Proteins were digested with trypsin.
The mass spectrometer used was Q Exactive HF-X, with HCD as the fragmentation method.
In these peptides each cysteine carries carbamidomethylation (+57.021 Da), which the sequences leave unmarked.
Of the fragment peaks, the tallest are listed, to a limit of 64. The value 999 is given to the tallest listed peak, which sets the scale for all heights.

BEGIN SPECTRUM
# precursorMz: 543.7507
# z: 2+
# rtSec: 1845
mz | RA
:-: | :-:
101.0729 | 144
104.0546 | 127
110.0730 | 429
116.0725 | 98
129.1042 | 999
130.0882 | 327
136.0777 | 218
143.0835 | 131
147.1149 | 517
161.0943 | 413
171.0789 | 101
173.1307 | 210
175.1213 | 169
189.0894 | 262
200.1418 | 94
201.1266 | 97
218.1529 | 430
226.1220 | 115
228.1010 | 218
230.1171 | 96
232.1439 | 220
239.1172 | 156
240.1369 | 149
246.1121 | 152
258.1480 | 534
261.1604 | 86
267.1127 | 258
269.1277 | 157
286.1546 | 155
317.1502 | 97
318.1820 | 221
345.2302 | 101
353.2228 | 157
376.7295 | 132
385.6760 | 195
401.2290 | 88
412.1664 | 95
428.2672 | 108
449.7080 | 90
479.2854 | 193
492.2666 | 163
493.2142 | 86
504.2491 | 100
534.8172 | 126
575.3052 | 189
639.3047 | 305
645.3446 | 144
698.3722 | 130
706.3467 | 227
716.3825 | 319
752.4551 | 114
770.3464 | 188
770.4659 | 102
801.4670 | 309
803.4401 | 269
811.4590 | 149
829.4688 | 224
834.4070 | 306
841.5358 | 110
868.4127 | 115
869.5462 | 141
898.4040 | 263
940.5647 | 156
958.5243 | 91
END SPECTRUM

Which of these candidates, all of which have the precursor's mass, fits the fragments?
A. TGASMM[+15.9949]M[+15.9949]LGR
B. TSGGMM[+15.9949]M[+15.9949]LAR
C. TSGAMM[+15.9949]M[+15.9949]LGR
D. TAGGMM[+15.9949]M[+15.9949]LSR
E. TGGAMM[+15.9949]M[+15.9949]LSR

C, peptide TSGAMM[+15.9949]M[+15.9949]LGR. How many b and y ions match? 10 for A, 6 for B, 12 for C, 3 for D and 2 for E.

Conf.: 98%
Peak annotations:
161.09 a2
834.41 y8-CH4SO
639.30 y5
898.40 y8
189.09 b2
706.35 y6-CH4SO
232.14 y2
228.10 b3-H2O
385.68 y6 2+
575.31 y5-CH4SO
770.35 y6
175.12 y1
492.27 y4
246.11 b3
104.05 imm M
428.27 y4-CH4SO
345.23 y3
171.08 b2-H2O
317.15 b4
449.71 y8 2+